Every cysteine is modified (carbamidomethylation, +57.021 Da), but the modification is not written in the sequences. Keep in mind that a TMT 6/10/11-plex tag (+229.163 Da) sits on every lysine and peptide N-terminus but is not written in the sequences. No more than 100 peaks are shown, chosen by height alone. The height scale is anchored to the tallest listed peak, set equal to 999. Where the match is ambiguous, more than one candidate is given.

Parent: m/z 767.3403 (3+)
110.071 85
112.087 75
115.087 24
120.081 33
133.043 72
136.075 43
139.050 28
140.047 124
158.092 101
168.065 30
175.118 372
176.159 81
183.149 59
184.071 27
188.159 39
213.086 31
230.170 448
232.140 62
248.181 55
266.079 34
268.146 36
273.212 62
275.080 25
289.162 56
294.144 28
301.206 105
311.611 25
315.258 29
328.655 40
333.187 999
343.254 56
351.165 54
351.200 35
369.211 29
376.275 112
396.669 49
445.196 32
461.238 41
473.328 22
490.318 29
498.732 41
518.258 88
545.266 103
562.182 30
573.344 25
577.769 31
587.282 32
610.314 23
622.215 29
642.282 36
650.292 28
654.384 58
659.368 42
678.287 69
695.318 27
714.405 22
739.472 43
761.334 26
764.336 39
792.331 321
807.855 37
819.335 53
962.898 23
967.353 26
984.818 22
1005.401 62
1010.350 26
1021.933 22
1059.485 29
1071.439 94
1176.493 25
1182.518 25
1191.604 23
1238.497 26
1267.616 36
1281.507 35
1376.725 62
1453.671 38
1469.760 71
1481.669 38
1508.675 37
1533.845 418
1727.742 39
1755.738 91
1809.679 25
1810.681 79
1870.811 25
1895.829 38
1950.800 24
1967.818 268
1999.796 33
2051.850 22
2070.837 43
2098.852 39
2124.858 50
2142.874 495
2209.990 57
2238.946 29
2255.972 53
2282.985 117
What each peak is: none made
Putative IDs: not identified
Precursor neutral mass: 2298.999 Da

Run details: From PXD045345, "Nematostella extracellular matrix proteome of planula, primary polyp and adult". The origin of the sample is Nematostella vectensis. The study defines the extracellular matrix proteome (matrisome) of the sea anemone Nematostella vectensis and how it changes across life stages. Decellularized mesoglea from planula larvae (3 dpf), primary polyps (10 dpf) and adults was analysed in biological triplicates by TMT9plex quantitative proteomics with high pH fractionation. Sample conditions: material: decellularized mesoglea (extracellular matrix). Proteins were cut into peptides with trypsin. What were the spectra measured on? Q Exactive.